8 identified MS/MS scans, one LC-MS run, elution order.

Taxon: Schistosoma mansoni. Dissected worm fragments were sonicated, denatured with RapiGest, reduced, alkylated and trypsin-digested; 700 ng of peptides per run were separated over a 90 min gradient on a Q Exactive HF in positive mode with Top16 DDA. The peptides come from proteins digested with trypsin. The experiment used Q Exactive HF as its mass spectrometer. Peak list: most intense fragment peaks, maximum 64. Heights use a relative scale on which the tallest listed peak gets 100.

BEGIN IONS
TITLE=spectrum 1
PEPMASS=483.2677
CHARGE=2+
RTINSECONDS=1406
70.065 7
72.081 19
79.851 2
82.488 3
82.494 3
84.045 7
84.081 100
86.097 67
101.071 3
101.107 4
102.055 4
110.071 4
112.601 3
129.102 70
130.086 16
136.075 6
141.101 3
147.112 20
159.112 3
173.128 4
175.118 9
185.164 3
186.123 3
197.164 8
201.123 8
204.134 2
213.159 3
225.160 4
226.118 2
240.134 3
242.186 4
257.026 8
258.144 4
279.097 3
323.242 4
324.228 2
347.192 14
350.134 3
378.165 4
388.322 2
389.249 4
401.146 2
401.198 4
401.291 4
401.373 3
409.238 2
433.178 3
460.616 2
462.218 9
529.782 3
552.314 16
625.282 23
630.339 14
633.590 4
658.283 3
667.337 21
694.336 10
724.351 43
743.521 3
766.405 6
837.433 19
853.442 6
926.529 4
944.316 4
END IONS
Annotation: 72.081 = Imm-V, 84.045 = Imm-E-H2O, 84.081 = Imm-K-NH3, 86.097 = Imm-L/I, 101.107 = a1+, 102.055 = Imm-E, 129.102 = y1-H2O+, 130.086 = y1-NH3+, 136.075 = Imm-Y, 147.112 = y1+, 225.160 = b2-NH3+, 242.186 = b2+, 258.144 = y2-H2O+, 323.242 = b3-H2O+, 324.228 = b3-NH3+, 347.192 = y3+, 350.134 = int YDA, 378.165 = int VYD, 462.218 = y4+, 625.282 = y5+, 724.351 = y6+, 837.433 = y7+
Peptide: KLVYDAEK [0.99]
Precursor error: -2.2 ppm | Taxon: Schistosoma mansoni | Residues the ladder does not order: A6-E7

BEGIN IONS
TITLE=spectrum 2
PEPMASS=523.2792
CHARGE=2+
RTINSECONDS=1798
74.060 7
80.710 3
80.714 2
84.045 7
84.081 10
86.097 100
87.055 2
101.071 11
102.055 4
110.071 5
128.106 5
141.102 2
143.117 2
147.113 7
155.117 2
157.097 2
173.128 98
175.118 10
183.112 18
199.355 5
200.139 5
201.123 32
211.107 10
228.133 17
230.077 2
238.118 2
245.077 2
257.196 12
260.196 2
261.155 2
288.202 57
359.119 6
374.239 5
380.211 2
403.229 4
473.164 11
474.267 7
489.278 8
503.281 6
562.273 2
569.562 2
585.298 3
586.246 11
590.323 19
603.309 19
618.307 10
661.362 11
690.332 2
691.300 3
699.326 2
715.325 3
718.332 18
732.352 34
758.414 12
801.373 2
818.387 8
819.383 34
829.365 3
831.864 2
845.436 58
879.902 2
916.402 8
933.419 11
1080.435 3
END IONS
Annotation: 74.060 = a1+, 84.045 = Imm-E-H2O, 84.081 = Imm-K-NH3, 86.097 = Imm-L/I, 87.055 = Imm-N, 102.055 = Imm-E, 147.113 = y1+, 173.128 = a2+, 183.112 = b2-H2O+, 201.123 = b2+, 230.077 = int ND, 245.077 = int DE, 260.196 = y2+, 359.119 = int NDE, 374.239 = y3+, 473.164 = int NDEN, 503.281 = y4+, 618.307 = y5+, 715.325 = y6-NH3+, 732.352 = y6+, 845.436 = y7+
Peptide: TVINDENIK [0.99]
Precursor error: -1.2 ppm | Taxon: Schistosoma mansoni | Residues the ladder does not order: T1-V2
Probable co-eluting peptide: LNTDEADIR [z=2] - 175.118 = y1+, 228.133 = b2+, 288.202 = y2+, 403.229 = y3+, 474.267 = y4+, 603.309 = y5+, 718.332 = y6+, 819.383 = y7+, 933.419 = y8+

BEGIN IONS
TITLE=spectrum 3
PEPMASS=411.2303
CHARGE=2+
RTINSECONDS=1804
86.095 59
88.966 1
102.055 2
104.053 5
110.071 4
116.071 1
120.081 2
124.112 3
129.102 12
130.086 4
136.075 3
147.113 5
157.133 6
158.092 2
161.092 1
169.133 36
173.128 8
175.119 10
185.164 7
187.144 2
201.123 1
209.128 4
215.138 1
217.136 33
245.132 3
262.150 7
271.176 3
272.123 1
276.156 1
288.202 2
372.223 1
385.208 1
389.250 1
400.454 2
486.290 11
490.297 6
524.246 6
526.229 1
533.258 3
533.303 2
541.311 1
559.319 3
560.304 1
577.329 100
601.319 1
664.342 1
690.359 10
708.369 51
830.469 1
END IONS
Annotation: 86.095 = Imm-L/I, 104.053 = Imm-M, 158.092 = y1-NH3+, 175.119 = y1+, 187.144 = int TL-CO, 215.138 = int TL, 217.136 = a2+, 245.132 = b2+, 271.176 = y2-NH3+, 288.202 = y2+, 372.223 = y3-NH3+, 389.250 = y3+, 490.297 = y4+, 559.319 = y5-H2O+, 560.304 = y5-NH3+, 577.329 = y5+, 690.359 = y6-H2O+, 708.369 = y6+
Peptide: IMSTTLR [0.99]
Precursor error: -2.0 ppm | Residues the ladder does not order: none

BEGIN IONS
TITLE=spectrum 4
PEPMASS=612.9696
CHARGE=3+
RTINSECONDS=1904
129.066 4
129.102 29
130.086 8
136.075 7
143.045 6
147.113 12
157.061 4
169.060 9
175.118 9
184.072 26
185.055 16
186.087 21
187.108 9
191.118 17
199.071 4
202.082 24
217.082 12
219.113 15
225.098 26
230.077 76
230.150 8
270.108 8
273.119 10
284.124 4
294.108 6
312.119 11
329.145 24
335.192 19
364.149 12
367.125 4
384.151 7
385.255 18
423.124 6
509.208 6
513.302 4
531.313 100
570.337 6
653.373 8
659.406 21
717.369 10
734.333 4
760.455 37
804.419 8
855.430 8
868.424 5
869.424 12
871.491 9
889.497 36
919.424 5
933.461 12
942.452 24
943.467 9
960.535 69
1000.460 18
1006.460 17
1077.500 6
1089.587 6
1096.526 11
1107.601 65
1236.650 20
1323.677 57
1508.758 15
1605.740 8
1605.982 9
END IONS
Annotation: 129.102 = y1-H2O+, 130.086 = y1-NH3+, 147.113 = y1+, 186.087 = int GQ, 187.108 = int VS, 191.118 = int FA-CO, 199.071 = int SE-H2O, 202.082 = a2+, 217.082 = int SE, 219.113 = int FA, 230.077 = b2+, 230.150 = y2-H2O+, 273.119 = int GQS, 312.119 = b3-NH3+, 329.145 = b3+, 335.192 = y3+, 364.149 = int SEF, 513.302 = y5-H2O+, 531.313 = y5+, 659.406 = y6+, 717.369 = y13-H2O++, 760.455 = y7+, 804.419 = y15++, 871.491 = y8-H2O+, 889.497 = y8+, 960.535 = y9+, 1089.587 = y10-H2O+, 1107.601 = y10+, 1236.650 = y11+, 1323.677 = y12+, 1508.758 = y14+
Peptide: NDVGQSEFAETKPVSTK [0.99]
Precursor error: -1.7 ppm | Residues the ladder does not order: N1-D2, G4-Q5, P13-V14, S15-T16

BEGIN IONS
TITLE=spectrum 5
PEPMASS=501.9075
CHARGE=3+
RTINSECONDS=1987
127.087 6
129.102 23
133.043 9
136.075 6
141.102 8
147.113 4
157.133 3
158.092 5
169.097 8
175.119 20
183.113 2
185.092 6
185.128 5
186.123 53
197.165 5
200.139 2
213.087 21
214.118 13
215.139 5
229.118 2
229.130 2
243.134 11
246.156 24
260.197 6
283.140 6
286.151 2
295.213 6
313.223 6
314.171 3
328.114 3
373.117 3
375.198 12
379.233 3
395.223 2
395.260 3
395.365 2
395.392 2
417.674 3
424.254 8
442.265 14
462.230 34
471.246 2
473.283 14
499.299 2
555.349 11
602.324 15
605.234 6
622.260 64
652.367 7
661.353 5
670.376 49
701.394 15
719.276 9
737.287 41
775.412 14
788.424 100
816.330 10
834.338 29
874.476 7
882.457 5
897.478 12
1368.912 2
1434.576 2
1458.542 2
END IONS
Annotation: 133.043 = Imm-C(cam), 157.133 = int AL-CO, 158.092 = y1-NH3+, 175.119 = y1+, 183.113 = b2-NH3+, 185.092 = int DP-CO, 185.128 = int AL, 200.139 = b2+, 213.087 = int DP, 215.139 = int LE-CO, 229.118 = int LD, 229.130 = y2-NH3+, 243.134 = int LE, 246.156 = y2+, 295.213 = b3-H2O+, 313.223 = b3+, 314.171 = int ALE, 328.114 = int DPD, 373.117 = int PDC(cam), 375.198 = y3+, 417.674 = y7++, 424.254 = b4-H2O+, 442.265 = b4+, 462.230 = y4+, 471.246 = int LELD, 555.349 = b5+, 605.234 = y5-NH3+, 622.260 = y5+, 652.367 = b6-H2O+, 670.376 = b6+, 719.276 = y6-H2O+, 737.287 = y6+, 816.330 = y7-H2O+, 834.338 = y7+, 882.457 = b8+
Peptide: KALELDPDC(cam)SEAR [0.99]
Precursor error: -1.9 ppm | Taxon: Schistosoma mansoni | Residues the ladder does not order: K1-A2
Probable co-eluting peptide: NVSVEGLQR [z=2] - 214.118 = b2+, 473.283 = y4+, 602.324 = y5+, 701.394 = y6+, 788.424 = y7+

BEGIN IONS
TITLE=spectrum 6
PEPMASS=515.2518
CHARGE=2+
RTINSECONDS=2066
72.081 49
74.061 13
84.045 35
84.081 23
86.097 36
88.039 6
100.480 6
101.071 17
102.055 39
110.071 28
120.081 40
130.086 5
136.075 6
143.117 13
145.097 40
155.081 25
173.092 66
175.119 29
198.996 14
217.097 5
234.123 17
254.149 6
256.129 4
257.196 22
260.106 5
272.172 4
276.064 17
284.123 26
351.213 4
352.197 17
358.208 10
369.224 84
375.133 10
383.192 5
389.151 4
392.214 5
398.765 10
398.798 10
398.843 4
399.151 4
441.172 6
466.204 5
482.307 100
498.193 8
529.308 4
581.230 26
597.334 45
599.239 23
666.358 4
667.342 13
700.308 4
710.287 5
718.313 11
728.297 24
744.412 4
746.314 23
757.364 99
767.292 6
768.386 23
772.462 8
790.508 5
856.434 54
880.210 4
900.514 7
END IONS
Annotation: 74.061 = Imm-T, 84.045 = Imm-Q-NH3, 84.081 = Imm-K-NH3, 101.071 = Imm-Q, 120.081 = Imm-F, 130.086 = y1-NH3+, 234.123 = a2+, 392.214 = y4+, 667.342 = y6+, 768.386 = y7+
Peptide: NFTFQSSAK [0.90]
Precursor error: -3.6 ppm | Taxon: Schistosoma mansoni | Residues the ladder does not order: N1-F2, F4-Q5, S6-K9
Probable co-eluting peptide: TAVC(cam)DIPPR [z=2] - 173.092 = b2+, 175.119 = y1+, 272.172 = y2+, 369.224 = y3+, 482.307 = y4+, 597.334 = y5+, 757.364 = y6+, 856.434 = y7+

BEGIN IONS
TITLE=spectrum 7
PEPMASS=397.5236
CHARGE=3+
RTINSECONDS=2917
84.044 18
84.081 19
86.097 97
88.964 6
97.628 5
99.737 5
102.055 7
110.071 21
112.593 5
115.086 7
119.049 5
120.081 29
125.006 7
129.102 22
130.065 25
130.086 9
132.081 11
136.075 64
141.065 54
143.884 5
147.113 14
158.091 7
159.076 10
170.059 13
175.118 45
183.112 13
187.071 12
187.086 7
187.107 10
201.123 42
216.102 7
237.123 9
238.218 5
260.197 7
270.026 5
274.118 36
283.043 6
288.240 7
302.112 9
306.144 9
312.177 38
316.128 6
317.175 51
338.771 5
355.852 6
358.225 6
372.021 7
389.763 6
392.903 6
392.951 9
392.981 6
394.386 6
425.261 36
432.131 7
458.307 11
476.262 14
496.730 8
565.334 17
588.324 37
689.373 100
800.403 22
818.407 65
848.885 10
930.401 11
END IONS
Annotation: 84.044 = Imm-E-H2O, 86.097 = Imm-L/I, 102.055 = Imm-E, 110.071 = Imm-H, 136.075 = Imm-Y, 158.091 = y1-NH3+, 159.076 = a2+, 175.118 = y1+, 187.071 = b2+, 274.118 = int DW-CO, 302.112 = int DW, 312.177 = y2+, 316.128 = int WE, 425.261 = y3+, 588.324 = y4+, 689.373 = y5+, 800.403 = y6-H2O+, 818.407 = y6+
Peptide: ADWETYLHR [0.99]
Precursor error: -2.2 ppm | Taxon: Schistosoma mansoni | Residues the ladder does not order: A1-D2

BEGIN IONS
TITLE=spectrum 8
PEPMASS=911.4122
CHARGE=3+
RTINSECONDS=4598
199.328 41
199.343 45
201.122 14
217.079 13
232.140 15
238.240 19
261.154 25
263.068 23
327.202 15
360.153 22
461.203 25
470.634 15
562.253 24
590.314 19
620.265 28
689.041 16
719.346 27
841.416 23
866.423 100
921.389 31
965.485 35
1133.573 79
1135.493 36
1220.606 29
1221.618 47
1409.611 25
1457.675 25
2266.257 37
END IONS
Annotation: 217.079 = int DT, 261.154 = y2+, 263.068 = int DM(ox), 360.153 = int PFD, 461.203 = b4+, 562.253 = b5+, 590.314 = y5+, 719.346 = y6+, 866.423 = y7+, 921.389 = b8+, 965.485 = y8+, 1133.573 = y10+, 1135.493 = b10+, 1220.606 = y11+
Peptide: TPFDTPFDVDM(ox)TESPAVFETDINK [0.90]
Precursor error: -2.3 ppm | Taxon: Schistosoma mansoni | Residues the ladder does not order: T1-D4, P6-D8, V9-D10, M11-E13, P15-A16, T20-I22, N23-K24